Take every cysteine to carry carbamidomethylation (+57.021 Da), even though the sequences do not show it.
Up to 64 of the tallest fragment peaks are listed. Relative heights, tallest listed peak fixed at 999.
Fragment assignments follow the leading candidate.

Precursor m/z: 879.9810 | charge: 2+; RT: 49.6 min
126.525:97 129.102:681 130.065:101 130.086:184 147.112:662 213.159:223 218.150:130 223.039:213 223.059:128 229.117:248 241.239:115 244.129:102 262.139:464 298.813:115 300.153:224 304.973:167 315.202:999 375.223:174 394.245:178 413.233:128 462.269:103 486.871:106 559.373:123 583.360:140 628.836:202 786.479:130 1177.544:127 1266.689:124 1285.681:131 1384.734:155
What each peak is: 129.102: y1-H2O+ | 130.086: y1-NH3+ | 147.112: y1+ | 229.117: b2+ | 244.129: y2-H2O+ | 262.139: y2+ | 300.153: b3+ | 375.223: y3+ | 413.233: b4+ | 1384.734: b14+
Candidate: VEAISLRPSSSASVLDK
Match confidence: 90%
Formula: C75H131N21O27
Error: -2.8 ppm
Backbone bonds with an ion: 6 of 16
Protein: Mex3 RNA binding family member D (Mex3d, F6TY75)

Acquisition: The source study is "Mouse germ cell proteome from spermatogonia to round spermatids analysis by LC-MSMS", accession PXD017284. Species of origin: Mus musculus. Sample details: material: male germ cells; fraction: fraction 3. The sample was digested using trypsin. Instrument = Q Exactive HF; fragmentation = HCD.